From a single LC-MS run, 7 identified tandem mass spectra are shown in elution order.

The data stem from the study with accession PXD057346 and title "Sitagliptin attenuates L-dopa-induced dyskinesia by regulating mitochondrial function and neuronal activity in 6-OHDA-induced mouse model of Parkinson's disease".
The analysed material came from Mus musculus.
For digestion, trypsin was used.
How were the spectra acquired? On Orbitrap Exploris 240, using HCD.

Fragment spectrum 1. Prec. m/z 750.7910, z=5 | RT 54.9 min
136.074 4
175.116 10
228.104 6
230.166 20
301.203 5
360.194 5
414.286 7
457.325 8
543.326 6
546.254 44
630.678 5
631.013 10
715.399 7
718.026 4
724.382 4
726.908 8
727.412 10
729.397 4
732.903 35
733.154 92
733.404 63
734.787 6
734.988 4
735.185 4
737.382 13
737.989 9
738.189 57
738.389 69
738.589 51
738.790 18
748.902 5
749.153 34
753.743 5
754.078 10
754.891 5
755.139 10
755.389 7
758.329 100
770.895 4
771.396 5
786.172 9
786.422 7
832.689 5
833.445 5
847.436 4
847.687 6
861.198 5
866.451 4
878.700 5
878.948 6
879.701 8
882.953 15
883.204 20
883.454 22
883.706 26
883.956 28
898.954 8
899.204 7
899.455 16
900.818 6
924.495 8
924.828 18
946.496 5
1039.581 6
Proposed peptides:
- [TMT6plex]-ALETM[Oxidation]NK[TMT6plex]YDLSGRPLNIK[TMT6plex]EDPDGENAR	90%
Modified residues: a TMT 6/10/11-plex tag on the N-terminus, oxidation on M5, a TMT 6/10/11-plex tag on K7 and a TMT 6/10/11-plex tag on K18
Bonds covered: 10 of 26
Fragment assignments: 175.116 (y1), 360.194 (y3), 546.254 (y5), 758.329 (y7), 898.954 (y14 2+), 737.382 (y18 3+), 301.203 (b1), 414.286 (b2), 543.326 (b3), 770.895 (b9 2+), 899.455 (b12 2+), 727.412 (b5-CH4SO), 737.989 (precursor-CH4SO 5+), 136.074 (imm. Y), 230.166 (intact tag), 771.396 (b9 2+ isotope)

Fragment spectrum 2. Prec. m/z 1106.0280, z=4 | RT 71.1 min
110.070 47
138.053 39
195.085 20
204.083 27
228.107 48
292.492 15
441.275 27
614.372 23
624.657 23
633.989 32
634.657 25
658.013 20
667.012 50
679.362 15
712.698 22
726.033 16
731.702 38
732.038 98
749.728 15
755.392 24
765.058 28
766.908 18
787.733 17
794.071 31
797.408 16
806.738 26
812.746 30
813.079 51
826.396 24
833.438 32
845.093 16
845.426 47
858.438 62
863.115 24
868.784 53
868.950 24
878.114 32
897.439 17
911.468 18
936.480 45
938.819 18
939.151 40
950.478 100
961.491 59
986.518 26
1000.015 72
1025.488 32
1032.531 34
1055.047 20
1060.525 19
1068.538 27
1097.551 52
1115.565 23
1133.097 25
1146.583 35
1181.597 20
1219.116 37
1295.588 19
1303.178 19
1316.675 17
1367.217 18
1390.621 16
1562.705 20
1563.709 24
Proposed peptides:
- [TMT6plex]-IRDEDK[TMT6plex]ESTFGYVHGVSGPVVTAC[Carbamidomethyl]DM[Oxidation]AGAAM[Oxidation]YELVR	90%
Modified residues: a TMT 6/10/11-plex tag on the N-terminus, a TMT 6/10/11-plex tag on K6, carbamidomethylation on C24, oxidation on M26 and oxidation on M31
Bonds covered: 16 of 35
Fragment assignments: 679.362 (y5), 826.396 (y6), 897.439 (y7), 1025.488 (y9), 614.372 (b3), 858.438 (b5), 766.908 (b9 2+), 868.950 (b11 2+), 950.478 (b12 2+), 633.989 (b12 3+), 1000.015 (b13 2+), 667.012 (b13 3+), 1068.538 (b14 2+), 712.698 (b14 3+), 731.702 (b15 3+), 1146.583 (b16 2+), 812.746 (b18 3+), 845.093 (b19 3+), 1316.675 (b20 2+), 878.114 (b20 3+), 833.438 (y7-CH4SO), 961.491 (y9-CH4SO), 1032.531 (y10-CH4SO), 1181.597 (b17-NH3 2+), 110.070 (imm. H), 732.038 (b15 3+ isotope), 813.079 (b18 3+ isotope), 845.426 (b19 3+ isotope)

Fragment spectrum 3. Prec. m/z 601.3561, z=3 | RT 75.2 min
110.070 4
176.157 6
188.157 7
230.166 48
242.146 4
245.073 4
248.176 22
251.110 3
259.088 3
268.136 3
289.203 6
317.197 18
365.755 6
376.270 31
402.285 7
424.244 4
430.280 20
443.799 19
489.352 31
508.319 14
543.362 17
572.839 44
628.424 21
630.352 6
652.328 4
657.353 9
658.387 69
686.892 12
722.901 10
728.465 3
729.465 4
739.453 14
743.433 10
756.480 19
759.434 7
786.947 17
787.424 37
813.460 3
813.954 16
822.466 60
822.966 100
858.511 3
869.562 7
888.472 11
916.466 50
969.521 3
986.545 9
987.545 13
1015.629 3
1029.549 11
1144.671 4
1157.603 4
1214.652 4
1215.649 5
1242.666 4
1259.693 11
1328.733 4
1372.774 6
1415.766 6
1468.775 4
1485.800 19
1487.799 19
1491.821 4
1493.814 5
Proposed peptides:
- [TMT6plex]-SILDEELQRLK[TMT6plex]	99%
Modified residues: a TMT 6/10/11-plex tag on the N-terminus and a TMT 6/10/11-plex tag on K11
Bonds covered: 10 of 10
Fragment assignments: 376.270 (y1), 489.352 (y2), 443.799 (y5 2+), 1015.629 (y6), 508.319 (y6 2+), 1144.671 (y7), 572.839 (y7 2+), 1259.693 (y8), 630.352 (y8 2+), 1372.774 (y9), 686.892 (y9 2+), 743.433 (y10 2+), 317.197 (b1), 430.280 (b2), 543.362 (b3), 658.387 (b4), 787.424 (b5), 916.466 (b6), 1029.549 (b7), 1157.603 (b8), 657.353 (b9 2+), 628.424 (y3-NH3), 756.480 (y4-NH3), 869.562 (y5-NH3), 1242.666 (y8-NH3), 289.203 (a1), 402.285 (a2), 759.434 (a5), 888.472 (a6), 242.146 (int. LQ), 245.073 (int. DE), 259.088 (int. EE), 230.166 (intact tag)

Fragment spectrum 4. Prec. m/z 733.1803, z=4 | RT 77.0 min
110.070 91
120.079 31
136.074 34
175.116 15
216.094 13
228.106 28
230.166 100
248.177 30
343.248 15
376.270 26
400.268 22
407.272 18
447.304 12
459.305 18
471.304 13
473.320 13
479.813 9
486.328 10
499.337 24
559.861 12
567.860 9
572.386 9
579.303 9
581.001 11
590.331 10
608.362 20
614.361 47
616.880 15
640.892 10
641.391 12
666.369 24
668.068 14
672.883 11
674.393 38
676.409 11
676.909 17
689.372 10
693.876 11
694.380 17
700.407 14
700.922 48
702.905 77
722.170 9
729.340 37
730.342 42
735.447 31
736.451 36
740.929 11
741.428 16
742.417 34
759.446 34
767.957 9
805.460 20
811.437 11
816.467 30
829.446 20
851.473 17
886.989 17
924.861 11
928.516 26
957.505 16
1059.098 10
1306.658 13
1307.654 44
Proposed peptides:
- [TMT6plex]-IQTQIDVINK[TMT6plex]FQTEAPLK[TMT6plex]R	90%
Modified residues: a TMT 6/10/11-plex tag on the N-terminus, a TMT 6/10/11-plex tag on K10 and a TMT 6/10/11-plex tag on K18
Bonds covered: 6 of 18
Fragment assignments: 175.116 (y1), 407.272 (y5 2+), 668.068 (y13 3+), 343.248 (b1), 471.304 (b2), 700.407 (b4), 928.516 (b6), 1059.098 (b14 2+), 120.079 (imm. F), 230.166 (intact tag)

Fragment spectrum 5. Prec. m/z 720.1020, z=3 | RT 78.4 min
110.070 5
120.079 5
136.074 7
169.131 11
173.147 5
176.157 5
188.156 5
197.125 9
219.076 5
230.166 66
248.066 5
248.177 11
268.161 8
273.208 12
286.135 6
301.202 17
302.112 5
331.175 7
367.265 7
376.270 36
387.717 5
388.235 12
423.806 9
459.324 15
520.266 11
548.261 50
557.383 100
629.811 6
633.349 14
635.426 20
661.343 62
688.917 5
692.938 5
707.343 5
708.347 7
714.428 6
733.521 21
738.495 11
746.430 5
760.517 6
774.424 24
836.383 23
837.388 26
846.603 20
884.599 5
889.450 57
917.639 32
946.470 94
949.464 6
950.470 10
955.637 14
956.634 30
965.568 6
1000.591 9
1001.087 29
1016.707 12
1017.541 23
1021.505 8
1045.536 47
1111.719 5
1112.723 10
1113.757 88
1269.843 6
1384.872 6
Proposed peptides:
- [TMT6plex]-ASC[Carbamidomethyl]LLDGVPVALK[TMT6plex]K[TMT6plex]	99%
Modified residues: a TMT 6/10/11-plex tag on the N-terminus, carbamidomethylation on C3, a TMT 6/10/11-plex tag on K13 and a TMT 6/10/11-plex tag on K14
Bonds covered: 13 of 13
Fragment assignments: 376.270 (y1), 733.521 (y2), 367.265 (y2 2+), 846.603 (y3), 423.806 (y3 2+), 917.639 (y4), 459.324 (y4 2+), 1016.707 (y5), 1113.757 (y6), 557.383 (y6 2+), 1269.843 (y8), 635.426 (y8 2+), 1384.872 (y9), 692.938 (y9 2+), 301.202 (b1), 388.235 (b2), 548.261 (b3), 661.343 (b4), 774.424 (b5), 889.450 (b6), 946.470 (b7), 1045.536 (b8), 273.208 (a1), 520.266 (a3), 633.349 (a4), 746.430 (a5), 1017.541 (a8), 714.428 (precursor-NH3 3+), 169.131 (int. VP-CO), 197.125 (int. VP), 248.066 (int. SC[Carbamidomethyl]), 268.161 (int. PVA), 286.135 (int. LDG), 738.495 (int. PVALK[TMT6plex]), 230.166 (intact tag)

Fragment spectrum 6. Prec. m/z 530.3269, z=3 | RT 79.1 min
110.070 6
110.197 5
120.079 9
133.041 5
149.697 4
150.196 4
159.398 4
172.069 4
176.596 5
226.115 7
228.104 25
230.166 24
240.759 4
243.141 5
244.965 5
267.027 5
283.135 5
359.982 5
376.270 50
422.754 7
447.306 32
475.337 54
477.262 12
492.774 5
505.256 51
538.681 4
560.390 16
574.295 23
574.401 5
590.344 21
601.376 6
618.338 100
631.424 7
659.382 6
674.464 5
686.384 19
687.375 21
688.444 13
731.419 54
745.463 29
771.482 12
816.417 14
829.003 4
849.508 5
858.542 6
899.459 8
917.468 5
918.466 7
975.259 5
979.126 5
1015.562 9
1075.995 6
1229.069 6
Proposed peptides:
- [TMT6plex]-SGMIILGGGVVK[TMT6plex]	99%
Modified residues: a TMT 6/10/11-plex tag on the N-terminus and a TMT 6/10/11-plex tag on K12
Bonds covered: 9 of 11
Fragment assignments: 376.270 (y1), 475.337 (y2), 574.401 (y3), 631.424 (y4), 688.444 (y5), 745.463 (y6), 858.542 (y7), 505.256 (b3), 618.338 (b4), 731.419 (b5), 1015.562 (b9), 477.262 (a3), 590.344 (a4), 172.069 (int. GGG), 230.166 (intact tag)

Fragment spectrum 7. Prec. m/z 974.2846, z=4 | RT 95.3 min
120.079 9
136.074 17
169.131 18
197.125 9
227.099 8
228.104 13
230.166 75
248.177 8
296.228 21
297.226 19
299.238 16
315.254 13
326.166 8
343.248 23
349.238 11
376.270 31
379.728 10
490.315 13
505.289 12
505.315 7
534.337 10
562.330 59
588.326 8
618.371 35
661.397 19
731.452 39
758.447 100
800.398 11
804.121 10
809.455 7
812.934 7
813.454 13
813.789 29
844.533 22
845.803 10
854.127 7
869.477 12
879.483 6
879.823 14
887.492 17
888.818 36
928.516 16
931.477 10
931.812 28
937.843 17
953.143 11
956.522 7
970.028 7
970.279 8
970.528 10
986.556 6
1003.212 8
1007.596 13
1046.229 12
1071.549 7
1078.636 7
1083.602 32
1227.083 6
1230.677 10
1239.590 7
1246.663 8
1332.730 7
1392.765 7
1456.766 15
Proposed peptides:
- [TMT6plex]-IFQILYANEGESK[TMT6plex]K[TMT6plex]EPEFPVEPVGEK[TMT6plex]	99%
Modified residues: a TMT 6/10/11-plex tag on the N-terminus, a TMT 6/10/11-plex tag on K13, a TMT 6/10/11-plex tag on K14 and a TMT 6/10/11-plex tag on K26
Bonds covered: 18 of 25
Fragment assignments: 376.270 (y1), 505.315 (y2), 562.330 (y3), 661.397 (y4), 758.447 (y5), 379.728 (y5 2+), 887.492 (y6), 986.556 (y7), 1083.602 (y8), 1230.677 (y9), 1456.766 (y11), 343.248 (b1), 490.315 (b2), 618.371 (b3), 731.452 (b4), 844.533 (b5), 1007.596 (b6), 1078.636 (b7), 813.454 (b15 3+), 845.803 (b16 3+), 1332.730 (b17 2+), 888.818 (b17 3+), 937.843 (b18 3+), 1003.212 (b20 3+), 1046.229 (b21 3+), 869.477 (y6-H2O), 315.254 (a1), 970.028 (precursor-NH3 4+), 169.131 (int. PV-CO), 197.125 (int. PV), 227.099 (int. EP), 326.166 (int. PVE), 120.079 (imm. F), 136.074 (imm. Y), 230.166 (intact tag), 813.789 (b15 3+ isotope), 970.279 (precursor-NH3 4+ isotope), 970.528 (precursor-NH3 4+ 2nd isotope)